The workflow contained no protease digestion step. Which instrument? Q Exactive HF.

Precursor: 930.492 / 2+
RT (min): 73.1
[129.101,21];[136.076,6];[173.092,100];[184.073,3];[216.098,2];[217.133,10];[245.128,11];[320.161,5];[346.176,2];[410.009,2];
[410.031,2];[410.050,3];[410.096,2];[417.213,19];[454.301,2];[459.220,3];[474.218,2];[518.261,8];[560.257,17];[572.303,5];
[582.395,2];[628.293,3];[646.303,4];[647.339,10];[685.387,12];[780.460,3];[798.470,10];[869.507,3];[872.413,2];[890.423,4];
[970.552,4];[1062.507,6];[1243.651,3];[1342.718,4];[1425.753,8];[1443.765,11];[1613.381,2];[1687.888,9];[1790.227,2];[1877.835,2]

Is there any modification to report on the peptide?
No, there is none to report.

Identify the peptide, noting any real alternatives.
DTKNILIATGSEVTPFPG
Est. probability: 99%

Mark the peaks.
173.092 y2, 320.161 y3, 417.213 y4, 518.261 y5, 890.423 y9, 1062.507 y11, 459.220 b4, 572.303 b5, 685.387 b6, 798.470 b7, 869.507 b8, 970.552 b9, 1243.651 b12, 1342.718 b13, 1443.765 b14, 1687.888 b16, 872.413 y9-18, 780.460 b7-18, 1425.753 b14-18, 217.133 int(PF-28), 245.128 int(PF), 346.176 int(TPF), 454.301 int(NILI)

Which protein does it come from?
Dihydrolipoyl dehydrogenase, mitochondrial (DLD, P09622, Homo sapiens), residues 175 to 192.

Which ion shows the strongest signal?
The identity of the m/z 173.092 peak is y2: the last 2 residues (PG), charge 1+.

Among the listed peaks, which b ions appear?
b4, b5, b6, b7, b8, b9, b12, b13, b14 and b16.